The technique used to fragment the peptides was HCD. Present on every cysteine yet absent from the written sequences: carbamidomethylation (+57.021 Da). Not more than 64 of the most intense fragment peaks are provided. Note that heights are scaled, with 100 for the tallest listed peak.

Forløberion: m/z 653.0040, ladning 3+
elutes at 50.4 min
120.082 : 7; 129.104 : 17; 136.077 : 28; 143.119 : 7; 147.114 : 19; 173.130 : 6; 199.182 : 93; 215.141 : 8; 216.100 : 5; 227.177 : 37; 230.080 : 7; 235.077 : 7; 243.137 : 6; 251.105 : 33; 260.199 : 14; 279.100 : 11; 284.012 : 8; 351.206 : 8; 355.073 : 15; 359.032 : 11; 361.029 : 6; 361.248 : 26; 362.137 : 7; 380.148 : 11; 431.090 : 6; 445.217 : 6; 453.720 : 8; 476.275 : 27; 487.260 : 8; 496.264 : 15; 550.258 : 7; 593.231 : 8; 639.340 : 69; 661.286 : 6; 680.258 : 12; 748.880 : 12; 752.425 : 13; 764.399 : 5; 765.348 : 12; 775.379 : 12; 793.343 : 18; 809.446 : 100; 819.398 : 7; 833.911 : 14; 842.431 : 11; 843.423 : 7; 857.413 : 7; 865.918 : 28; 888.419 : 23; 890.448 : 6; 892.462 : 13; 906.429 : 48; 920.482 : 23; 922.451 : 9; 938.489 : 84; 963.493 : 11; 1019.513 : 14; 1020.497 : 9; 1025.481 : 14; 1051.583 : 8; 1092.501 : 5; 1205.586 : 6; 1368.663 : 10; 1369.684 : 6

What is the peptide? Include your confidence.
LLSM[+15.9949]KDDSIEGIYDTLK [almost certain]

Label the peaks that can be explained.
129.104,y1-H2O
136.077,imm. Y
147.114,y1
199.182,a2
215.141,internal TL
227.177,b2
235.077,internal SM[+15.9949]
243.137,internal IE
251.105,internal YD-CO
260.199,y2
279.100,internal YD
361.248,y3
362.137,internal YDT-H2O
380.148,internal YDT
453.720,b8++
476.275,y4
639.340,y5
748.880,y13++
752.425,y6
809.446,y7
819.398,b7
842.431,b8-CH4SO
865.918,y15++
888.419,b8-H2O
906.429,b8
920.482,y8-H2O
938.489,y8
1019.513,b9
1051.583,y9
1205.586,b11
1368.663,y12

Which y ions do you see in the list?
y1, y2, y3, y4, y5, y6, y7, y8, y9, y12, y13 and y15.

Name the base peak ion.
m/z 809.446 is assigned as y7, that is, the last 7 residues (GIYDTLK), charge 1+.